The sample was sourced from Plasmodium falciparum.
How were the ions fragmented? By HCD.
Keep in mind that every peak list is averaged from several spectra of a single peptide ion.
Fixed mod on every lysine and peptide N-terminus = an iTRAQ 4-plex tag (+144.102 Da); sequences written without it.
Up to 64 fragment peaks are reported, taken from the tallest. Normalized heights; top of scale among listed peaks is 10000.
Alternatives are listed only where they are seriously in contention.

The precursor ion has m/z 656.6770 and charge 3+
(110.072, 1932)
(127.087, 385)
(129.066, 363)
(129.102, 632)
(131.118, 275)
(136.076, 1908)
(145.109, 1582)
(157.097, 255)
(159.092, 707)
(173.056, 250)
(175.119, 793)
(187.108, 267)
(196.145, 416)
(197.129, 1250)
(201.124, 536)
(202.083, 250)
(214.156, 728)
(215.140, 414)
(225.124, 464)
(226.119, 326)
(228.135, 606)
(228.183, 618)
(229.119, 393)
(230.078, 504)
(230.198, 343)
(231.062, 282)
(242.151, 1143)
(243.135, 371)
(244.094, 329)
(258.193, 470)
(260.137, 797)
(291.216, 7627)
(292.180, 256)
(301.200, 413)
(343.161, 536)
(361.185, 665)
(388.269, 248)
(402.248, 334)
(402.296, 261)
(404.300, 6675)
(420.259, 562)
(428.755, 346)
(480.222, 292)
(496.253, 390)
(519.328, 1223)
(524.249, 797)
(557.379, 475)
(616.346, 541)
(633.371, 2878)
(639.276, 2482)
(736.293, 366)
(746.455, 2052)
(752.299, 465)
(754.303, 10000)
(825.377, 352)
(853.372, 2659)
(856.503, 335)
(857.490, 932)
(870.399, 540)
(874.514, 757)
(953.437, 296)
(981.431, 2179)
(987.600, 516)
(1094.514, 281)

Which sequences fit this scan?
{"DTYDDVQIQINDLK": "near certain, 99%"}

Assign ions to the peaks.
291.216 [y1], 404.300 [y2], 519.328 [y3], 633.371 [y4], 746.455 [y5], 874.514 [y6], 987.600 [y7], 260.137 [b1], 361.185 [b2], 524.249 [b3], 639.276 [b4], 754.303 [b5], 853.372 [b6], 981.431 [b7], 1094.514 [b8], 616.346 [y4-NH3], 856.503 [y6-H2O], 857.490 [y6-NH3], 428.755 [y6-H2O 2+], 736.293 [b5-H2O], 496.253 [a3], 825.377 [a6], 953.437 [a7], 201.124 [internal DL-CO], 202.083 [internal ND-CO], 214.156 [internal QI-CO], 228.135 [internal VQ], 229.119 [internal DL], 230.078 [internal ND], 231.062 [internal DD], 242.151 [internal QI], 343.161 [internal DVQ], 136.076 [Y immonium], 145.109 [intact tag]

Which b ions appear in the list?
b1, b2, b3, b4, b5, b6, b7 and b8.

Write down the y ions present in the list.
y1, y2, y3, y4, y5, y6 and y7.

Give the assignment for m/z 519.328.
m/z 519.328 is labelled y3, which refers to the last 3 residues (DLK), charge 1+.